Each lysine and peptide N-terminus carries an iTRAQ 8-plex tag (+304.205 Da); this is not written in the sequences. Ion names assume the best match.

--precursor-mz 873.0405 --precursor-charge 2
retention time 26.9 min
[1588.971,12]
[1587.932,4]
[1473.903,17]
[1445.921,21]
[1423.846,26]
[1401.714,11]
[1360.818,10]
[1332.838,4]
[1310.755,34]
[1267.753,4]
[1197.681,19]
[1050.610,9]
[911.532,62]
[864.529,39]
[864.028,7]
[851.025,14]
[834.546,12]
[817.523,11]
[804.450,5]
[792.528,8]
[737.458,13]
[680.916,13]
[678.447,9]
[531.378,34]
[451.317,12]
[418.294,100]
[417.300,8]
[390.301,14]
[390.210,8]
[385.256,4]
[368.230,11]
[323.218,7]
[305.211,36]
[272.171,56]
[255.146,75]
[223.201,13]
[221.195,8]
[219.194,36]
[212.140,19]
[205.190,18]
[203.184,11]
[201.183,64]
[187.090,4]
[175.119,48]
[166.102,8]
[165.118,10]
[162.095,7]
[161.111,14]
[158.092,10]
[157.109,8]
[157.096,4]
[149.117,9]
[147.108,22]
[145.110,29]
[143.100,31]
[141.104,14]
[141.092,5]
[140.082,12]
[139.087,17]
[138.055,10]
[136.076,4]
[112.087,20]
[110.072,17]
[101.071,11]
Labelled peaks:
y1+ +R 175.12
y2+ +P 272.17
y3+ +L 385.26
y8+ 911.53
b1+ +I 418.29
b2+ +L 531.38
b3+ +F 678.45
b4+ +R 834.55
b9+ 1360.82
b9++ 680.92
b10+ +L 1473.90
b10++ 737.46
y1-H2O+ 157.11
y1-NH3+ 158.09
y2-NH3+ 255.15
y3-NH3+ 368.23
y9-NH3+ 1050.61
y10-NH3+ 1197.68
y11-NH3+ 1310.76
b4-NH3+ 817.52
a1+ 390.30
a10+ 1445.92
p-H2O++ 864.03
p-NH3++ 864.53
immonium Q 101.07
immonium R-NH3 112.09
intact tag 305.21
Top hit: ILFRPVTTQLPR [99%]
PTMs: only the fixed ones; Bonds covered: 7 of 11; Source protein: Prohibitin (A0A3Q1FWQ2)

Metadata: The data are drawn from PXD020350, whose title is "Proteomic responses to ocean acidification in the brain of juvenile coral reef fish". In terms of species, the sample is from Acanthochromis polyacanthus. Conditions of this sample: material: whole brain; time: juvenile, 5 weeks old; extract: protein, tryptic peptides, SCX fractionated; mixed channels: control and elevated CO2 (short-term, long-term, inter-generational) for sensitive and tolerant parental phenotypes. The peptides come from proteins digested with trypsin. The instrument was Q Exactive HF.